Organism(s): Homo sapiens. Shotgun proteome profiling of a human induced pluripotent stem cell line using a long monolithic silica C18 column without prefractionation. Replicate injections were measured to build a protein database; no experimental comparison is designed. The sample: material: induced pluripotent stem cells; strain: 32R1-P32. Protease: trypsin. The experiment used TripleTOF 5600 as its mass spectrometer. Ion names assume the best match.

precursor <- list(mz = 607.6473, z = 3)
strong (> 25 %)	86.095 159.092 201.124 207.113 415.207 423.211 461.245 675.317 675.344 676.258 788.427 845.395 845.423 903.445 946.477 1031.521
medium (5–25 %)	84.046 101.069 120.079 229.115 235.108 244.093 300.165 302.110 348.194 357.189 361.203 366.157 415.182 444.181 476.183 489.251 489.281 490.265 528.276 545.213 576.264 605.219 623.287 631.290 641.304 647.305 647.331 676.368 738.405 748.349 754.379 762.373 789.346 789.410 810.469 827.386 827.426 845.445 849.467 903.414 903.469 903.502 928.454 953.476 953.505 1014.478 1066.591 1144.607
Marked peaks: 461.245 = y4; 576.264 = y5; 647.305 = y6; 748.349 = y7; 845.423 = y8; 423.211 = y8++; 946.477 = y9; 235.108 = b2; 348.194 = b3; 762.373 = b6; 827.386 = y8-H2O; 928.454 = y9-H2O; 631.290 = b5-H2O; 207.113 = a2; 244.093 = internal ADG; 84.046 = imm(Q-NH3); 86.095 = imm(L/I); 120.079 = imm(F); 159.092 = imm(W)
Top hit: SFIWDLITPTADGQTR
Est. probability: 90%
Runners-up: none close
PTMs: none | Chemical formula: C82H125N21O26 | Calculated mass: 1819.9105 Da | Precursor error: +5.3 ppm | Bonds covered: 9 of 15 | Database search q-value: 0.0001 | Taxon: Homo sapiens | Residues the ladder does not order: S1-F2, W4-L6, G13-R16